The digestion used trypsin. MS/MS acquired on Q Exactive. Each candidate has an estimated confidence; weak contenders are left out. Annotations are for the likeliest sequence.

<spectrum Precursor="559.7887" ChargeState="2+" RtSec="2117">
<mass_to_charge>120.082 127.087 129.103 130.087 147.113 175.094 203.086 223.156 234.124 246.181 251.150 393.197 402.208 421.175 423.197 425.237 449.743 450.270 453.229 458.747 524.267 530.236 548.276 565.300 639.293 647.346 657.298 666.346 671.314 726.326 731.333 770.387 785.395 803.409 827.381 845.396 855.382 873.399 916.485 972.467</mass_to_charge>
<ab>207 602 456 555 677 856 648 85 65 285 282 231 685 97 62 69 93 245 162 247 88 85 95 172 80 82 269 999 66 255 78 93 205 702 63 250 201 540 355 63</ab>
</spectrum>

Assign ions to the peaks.
120.082 [imm F], 129.103 [y1-H2O], 130.087 [y1-NH3], 147.113 [y1], 203.086 [b2], 223.156 [int LH-CO], 246.181 [y2], 251.150 [int LH], 393.197 [y7-H2O(2+)], 402.208 [y7(2+)], 421.175 [int TDGF], 425.237 [a4], 449.743 [y8-H2O(2+)], 450.270 [y4], 453.229 [b4], 458.747 [y8(2+)], 524.267 [y9(2+)], 548.276 [y5-NH3], 565.300 [y5], 666.346 [y6], 726.326 [b7], 785.395 [y7-H2O], 803.409 [y7], 845.396 [a8], 855.382 [b8-H2O], 873.399 [b8], 916.485 [y8], 972.467 [b9]

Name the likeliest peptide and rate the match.
AMLHTDGFVK, very strong

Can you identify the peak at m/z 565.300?
The m/z 565.300 peak is y5, meaning the last 5 residues (DGFVK), charge 1+.

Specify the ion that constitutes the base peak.
The ion y6 accounts for m/z 666.346: the last 6 residues (TDGFVK), charge 1+.

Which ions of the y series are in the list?
y1, y2, y4, y5, y6, y7, y8 and y9.